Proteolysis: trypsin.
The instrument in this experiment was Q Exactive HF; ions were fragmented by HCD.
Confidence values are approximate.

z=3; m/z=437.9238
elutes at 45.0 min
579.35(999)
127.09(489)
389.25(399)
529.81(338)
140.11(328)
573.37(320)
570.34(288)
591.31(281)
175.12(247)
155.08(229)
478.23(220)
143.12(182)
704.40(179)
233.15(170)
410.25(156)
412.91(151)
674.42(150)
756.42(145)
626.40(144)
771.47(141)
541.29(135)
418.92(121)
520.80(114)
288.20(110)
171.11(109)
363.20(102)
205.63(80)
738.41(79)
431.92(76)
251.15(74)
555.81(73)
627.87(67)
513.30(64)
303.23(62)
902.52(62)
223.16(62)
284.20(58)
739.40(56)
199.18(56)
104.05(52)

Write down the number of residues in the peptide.
Peptide length = 11 residues.

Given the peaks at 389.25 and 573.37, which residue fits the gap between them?
Difference 184.12, in line with lysine (K) with propionylation (residue mass 184.12).

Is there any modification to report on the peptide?
Yes, it is modified: propionylation on K8.

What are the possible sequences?
GPVRMPTK[+56.0262]TLR
Reliability: 90%
Other possibilities: none in contention

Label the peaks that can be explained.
[(175.12, "y1"), (288.20, "y2"), (389.25, "y3"), (573.37, "y4"), (674.42, "y5"), (771.47, "y6"), (902.52, "y7"), (529.81, "y8++"), (579.35, "y9++"), (627.87, "y10++"), (418.92, "y10+++"), (155.08, "b2"), (410.25, "b4"), (205.63, "b4++"), (541.29, "b5"), (739.40, "b7"), (520.80, "y8-H2O++"), (570.34, "y9-H2O++"), (127.09, "a2"), (513.30, "a5"), (431.92, "parent-H2O+++"), (104.05, "imm. M")]